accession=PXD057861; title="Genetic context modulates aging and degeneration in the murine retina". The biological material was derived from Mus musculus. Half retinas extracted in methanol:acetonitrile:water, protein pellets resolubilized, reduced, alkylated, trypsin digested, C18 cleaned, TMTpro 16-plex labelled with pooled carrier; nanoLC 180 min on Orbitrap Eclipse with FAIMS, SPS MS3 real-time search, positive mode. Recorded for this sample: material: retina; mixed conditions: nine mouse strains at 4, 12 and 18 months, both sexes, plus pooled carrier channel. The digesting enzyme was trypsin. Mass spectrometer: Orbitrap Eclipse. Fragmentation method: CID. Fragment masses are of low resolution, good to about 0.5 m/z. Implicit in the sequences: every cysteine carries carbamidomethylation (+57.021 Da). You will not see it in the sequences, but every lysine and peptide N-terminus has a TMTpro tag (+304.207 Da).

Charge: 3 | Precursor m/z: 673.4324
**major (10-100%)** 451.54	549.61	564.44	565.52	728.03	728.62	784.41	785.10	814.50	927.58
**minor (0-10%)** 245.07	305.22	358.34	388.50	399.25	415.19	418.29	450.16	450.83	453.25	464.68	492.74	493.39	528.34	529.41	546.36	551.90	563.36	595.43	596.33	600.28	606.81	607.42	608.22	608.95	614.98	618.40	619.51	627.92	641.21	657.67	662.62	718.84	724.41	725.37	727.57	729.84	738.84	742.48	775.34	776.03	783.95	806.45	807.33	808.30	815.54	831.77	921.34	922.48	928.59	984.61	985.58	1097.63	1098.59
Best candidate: ISLPVIGLDELLK
Confidence: very high, 99%
PTMs: only the fixed ones
Elemental formula: C82[13C]14H166N16[15N]4O25
Calculated monoisotopic mass: 2017.2684 Da
Precursor mass error: +3.4 ppm
Source protein: Sarcoplasmic/endoplasmic reticulum calcium ATPase 1 (Atp2a1, Q8R429)
Measured neutral mass: 2017.275 Da
Order not shown by the fragments: I1-L3, P4-V5, E10-L11
What each peak is:
451.54: y1+ +K
564.44: y2+ +L
618.40: b3+ +ISL
814.50: b5+ +PV
927.58: b6+ +I
984.61: b7+ +G
492.74: b7++
1097.63: b8+ +L
549.61: b8++
606.81: b9++ +D
728.03: b11++ +EL
784.41: b12++ +L
600.28: b3-H2O+
565.52: y2+ M+1
815.54: b5+ M+1
928.59: b6+ M+1
985.58: b7+ M+1
1098.59: b8+ M+1